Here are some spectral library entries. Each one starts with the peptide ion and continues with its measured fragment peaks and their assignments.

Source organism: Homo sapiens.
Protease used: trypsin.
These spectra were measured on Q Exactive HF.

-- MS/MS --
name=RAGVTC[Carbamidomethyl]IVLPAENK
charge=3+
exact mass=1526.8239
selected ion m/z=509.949
          Product m/z    Relative intensity                   Ion
=================================================================
              146.355                    11
              147.113                    39                    y1
              169.097                    14
              171.113                    12
              175.118                    51
              183.149                    12
              191.083                    15
              199.180                    14
              203.085                    11
              204.134                    16
              217.081                    11
              230.077                    41
              233.165                    15
              242.148                    13
              243.352                    10
              247.107                    11
              261.090                    14
              261.155                    15                    y2
              274.186                    49
              285.162                    10                    b3
              298.138                    20          internal-PAE
              303.946                    13
              372.184                    11                y3-H2O
              403.228                    12
              461.236                    15                    y4
              467.271                    19                b5-H2O
              472.272                    20
              474.266                    44
              485.279                    13                    b5
              486.259                    12
              492.291                    11
              554.306                    21
              558.288                   100                    y5
              573.332                    17
              587.345                    35
              595.358                    16
              644.364                    13
              645.305                    54                    b6
              646.319                    15
              671.370                    19                    y6
              684.408                    75
              730.400                    42                    a7
              758.392                    52                    b7
              770.457                    13
              829.460                    16
              857.457                    16                    b8
              944.783                    11
             1150.003                    12
             1234.348                    13
Assignment confidence: secure, 99%

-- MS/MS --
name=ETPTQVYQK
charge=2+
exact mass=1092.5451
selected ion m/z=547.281
          Product m/z    Relative intensity                   Ion
=================================================================
              147.113                    82                    y1
              158.081                    32
              171.112                    45
              175.119                    51
              181.096                    11
              183.113                    12
              185.092                    61
              199.107                    27
              203.102                    34                    a2
              207.113                    27
              209.103                     9
              212.103                    12
              213.085                    21                b2-H2O
              218.149                    37
              226.155                    30
              231.096                    12                    b2
              232.141                    29
              235.074                    11
              239.113                    33
              240.098                    46
              240.132                    11
              243.107                    12
              244.165                   100
              257.159                    10                y2-H2O
              258.145                    27                y2-NH3
              275.170                    13                    y2
              292.128                    26
              309.155                    28      internal-PTQ-H2O
              327.166                    33          internal-PTQ
              391.193                    10
              398.239                    10
              412.265                    14
              426.235                    29         internal-PTQV
              430.228                    10
              432.235                    24                  y7^2
              438.237                    58                    y3
              464.207                    10
              537.301                    28                    y4
              573.335                    12
              589.291                    14
              647.340                    29
              648.329                    33                y5-NH3
              665.359                    39                    y5
              674.382                    58
              692.350                     9
              693.471                    10
              717.344                    15
              721.470                    11
              734.347                    12
              738.497                    12
              745.323                    38
              766.410                    79                    y6
              776.386                     9
              837.440                    41
              849.560                    79
              858.416                    11
              859.393                    11
              860.444                    15
              863.457                    69                    y7
              864.442                    11
              865.383                    35
              866.376                    14
              962.382                     9
              979.412                    16
Assignment confidence: secure, 99%